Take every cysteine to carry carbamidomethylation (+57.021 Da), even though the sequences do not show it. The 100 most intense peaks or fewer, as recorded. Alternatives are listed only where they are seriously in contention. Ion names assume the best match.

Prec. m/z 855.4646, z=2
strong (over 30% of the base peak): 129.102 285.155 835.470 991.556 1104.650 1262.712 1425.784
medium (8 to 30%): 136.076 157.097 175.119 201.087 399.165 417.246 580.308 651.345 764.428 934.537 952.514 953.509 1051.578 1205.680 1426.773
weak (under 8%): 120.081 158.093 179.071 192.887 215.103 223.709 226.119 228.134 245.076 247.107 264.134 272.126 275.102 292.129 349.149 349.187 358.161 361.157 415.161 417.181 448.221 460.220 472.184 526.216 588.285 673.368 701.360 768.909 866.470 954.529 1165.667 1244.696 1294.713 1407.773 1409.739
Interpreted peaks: {"175.119": "y1 +R", "417.246": "y3 +LE", "580.308": "y4 +Y", "651.345": "y5 +A", "764.428": "y6 +L", "835.470": "y7 +A", "934.537": "y8 +V", "991.556": "y9 +G", "1104.650": "y10 +L", "1205.680": "y11 +T", "1262.712": "y12 +G", "1425.784": "y13 +Y", "157.097": "b2 +GV", "285.155": "b3 +Q", "448.221": "b4 +Y", "158.093": "y1-NH3", "1244.696": "y12-H2O", "1407.773": "y13-H2O", "768.909": "y14-NH3^2+", "588.285": "b6-H2O", "701.360": "b7-H2O", "129.102": "a2", "228.134": "internal VQ", "264.134": "internal QY-CO", "292.129": "internal QY", "349.149": "internal QYG", "136.076": "Imm-Y"}
Putative peptide: GVQYGTLGVALAYLER (99%)
PTMs: none | Formula: C78H124N20O23 | Intensity explained: 77% | Protein's organism: Nitrososphaera viennensis | Observed mass: 1708.915 Da

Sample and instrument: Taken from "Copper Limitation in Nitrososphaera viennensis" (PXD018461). Sample from Nitrososphaera viennensis EN76. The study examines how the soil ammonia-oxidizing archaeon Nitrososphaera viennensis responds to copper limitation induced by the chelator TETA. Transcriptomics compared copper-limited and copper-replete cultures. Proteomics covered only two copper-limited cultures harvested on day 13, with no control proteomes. Proteins were digested with trypsin. For these measurements the instrument was Q Exactive Plus. Note that fragments of known charge are reported as if singly charged.